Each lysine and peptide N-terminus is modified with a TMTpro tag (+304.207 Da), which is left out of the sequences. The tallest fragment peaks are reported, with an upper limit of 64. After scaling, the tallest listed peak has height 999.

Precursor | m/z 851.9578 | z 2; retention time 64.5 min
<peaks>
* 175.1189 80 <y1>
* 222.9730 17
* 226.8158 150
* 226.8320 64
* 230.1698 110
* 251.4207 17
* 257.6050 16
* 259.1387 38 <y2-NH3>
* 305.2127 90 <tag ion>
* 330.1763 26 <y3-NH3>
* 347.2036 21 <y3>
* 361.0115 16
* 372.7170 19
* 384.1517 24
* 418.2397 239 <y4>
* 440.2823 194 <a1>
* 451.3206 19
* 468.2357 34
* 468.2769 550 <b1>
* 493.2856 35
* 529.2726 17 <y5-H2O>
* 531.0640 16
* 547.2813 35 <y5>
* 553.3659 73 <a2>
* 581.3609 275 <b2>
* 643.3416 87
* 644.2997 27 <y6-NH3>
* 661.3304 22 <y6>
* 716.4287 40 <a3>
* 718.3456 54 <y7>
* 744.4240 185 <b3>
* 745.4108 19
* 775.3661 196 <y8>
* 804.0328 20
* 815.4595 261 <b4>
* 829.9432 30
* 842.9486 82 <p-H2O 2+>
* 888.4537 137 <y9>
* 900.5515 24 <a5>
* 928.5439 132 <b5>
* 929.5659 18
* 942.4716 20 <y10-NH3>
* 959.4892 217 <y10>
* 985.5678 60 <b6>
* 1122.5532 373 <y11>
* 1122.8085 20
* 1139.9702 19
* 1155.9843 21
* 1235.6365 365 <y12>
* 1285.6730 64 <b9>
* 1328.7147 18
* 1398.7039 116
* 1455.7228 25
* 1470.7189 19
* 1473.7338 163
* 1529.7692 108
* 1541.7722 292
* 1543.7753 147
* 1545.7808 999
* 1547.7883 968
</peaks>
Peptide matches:
1) YIYALGGNEAATR (99%)
Precursor mass error: -0.0 ppm; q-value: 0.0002; Neutral mass: 1701.901 Da

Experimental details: Digestion: trypsin. For these measurements the instrument was Orbitrap Fusion Lumos.